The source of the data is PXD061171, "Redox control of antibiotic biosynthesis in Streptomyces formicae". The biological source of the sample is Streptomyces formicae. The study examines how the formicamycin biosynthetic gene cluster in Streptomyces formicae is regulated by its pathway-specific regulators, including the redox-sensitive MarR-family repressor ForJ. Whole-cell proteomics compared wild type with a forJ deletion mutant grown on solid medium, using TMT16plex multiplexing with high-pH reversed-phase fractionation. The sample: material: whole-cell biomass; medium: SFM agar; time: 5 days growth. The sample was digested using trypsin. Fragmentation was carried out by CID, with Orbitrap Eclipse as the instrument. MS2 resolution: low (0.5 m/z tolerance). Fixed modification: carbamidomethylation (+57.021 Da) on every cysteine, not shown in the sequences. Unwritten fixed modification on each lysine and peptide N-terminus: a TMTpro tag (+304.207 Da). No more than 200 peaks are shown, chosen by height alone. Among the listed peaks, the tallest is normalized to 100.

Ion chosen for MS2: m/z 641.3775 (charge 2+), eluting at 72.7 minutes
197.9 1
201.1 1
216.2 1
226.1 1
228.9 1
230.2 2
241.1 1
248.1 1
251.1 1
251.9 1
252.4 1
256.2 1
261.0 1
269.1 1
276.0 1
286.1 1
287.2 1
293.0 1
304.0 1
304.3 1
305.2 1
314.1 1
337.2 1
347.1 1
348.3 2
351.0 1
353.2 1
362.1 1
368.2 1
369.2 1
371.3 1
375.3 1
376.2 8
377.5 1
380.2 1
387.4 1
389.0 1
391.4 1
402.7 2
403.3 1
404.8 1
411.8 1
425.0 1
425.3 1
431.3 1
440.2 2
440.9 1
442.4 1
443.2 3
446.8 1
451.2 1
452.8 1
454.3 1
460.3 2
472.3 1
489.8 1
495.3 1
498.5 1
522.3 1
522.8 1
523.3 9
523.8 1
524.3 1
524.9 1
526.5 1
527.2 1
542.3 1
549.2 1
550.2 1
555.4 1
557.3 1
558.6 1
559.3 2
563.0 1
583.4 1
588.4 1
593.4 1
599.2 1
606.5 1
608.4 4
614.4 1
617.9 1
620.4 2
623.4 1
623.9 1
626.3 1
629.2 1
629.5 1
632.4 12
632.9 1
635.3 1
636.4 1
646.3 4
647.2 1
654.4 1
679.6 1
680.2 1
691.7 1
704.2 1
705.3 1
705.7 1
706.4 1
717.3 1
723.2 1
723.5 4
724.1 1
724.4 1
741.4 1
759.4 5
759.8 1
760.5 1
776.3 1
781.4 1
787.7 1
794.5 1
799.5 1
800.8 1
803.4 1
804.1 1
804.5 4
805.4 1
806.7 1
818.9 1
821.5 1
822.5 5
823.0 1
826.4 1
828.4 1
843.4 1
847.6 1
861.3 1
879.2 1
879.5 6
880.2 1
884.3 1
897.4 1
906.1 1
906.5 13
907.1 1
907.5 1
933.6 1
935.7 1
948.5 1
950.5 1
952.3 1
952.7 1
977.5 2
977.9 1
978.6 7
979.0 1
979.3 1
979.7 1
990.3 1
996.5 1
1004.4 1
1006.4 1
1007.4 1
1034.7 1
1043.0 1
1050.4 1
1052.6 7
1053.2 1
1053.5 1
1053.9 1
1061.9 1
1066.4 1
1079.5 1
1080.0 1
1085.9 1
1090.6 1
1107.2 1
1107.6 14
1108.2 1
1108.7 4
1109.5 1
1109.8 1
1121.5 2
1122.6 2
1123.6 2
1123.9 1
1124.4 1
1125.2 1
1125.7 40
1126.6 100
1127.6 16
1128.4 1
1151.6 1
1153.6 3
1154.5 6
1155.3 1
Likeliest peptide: AFLSVGVER - very high, 99%
Theoretical neutral mass: 1280.7413 Da | Share of listed intensity explained: 28% | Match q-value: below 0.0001 | Source protein: O-methyltransferase (KY5_6675, A0A291QJR9) | Residues: 96-104 | Observed mass: 1280.740 Da
Annotation: 1107.6 is b8 | 906.5 is y8 | 632.4 is parent-H2O++ | 523.3 is b2 | 376.2 is b1 | 978.6 is b7 | 879.5 is b6 | 822.5 is b5 | 759.4 is y7 | 723.5 is b4 | 804.5 is b5-H2O | 608.4 is a3 | 646.3 is y6 | 443.2 is y4-NH3 | 647.2 is y6 M+1 | 805.4 is b5-H2O M+1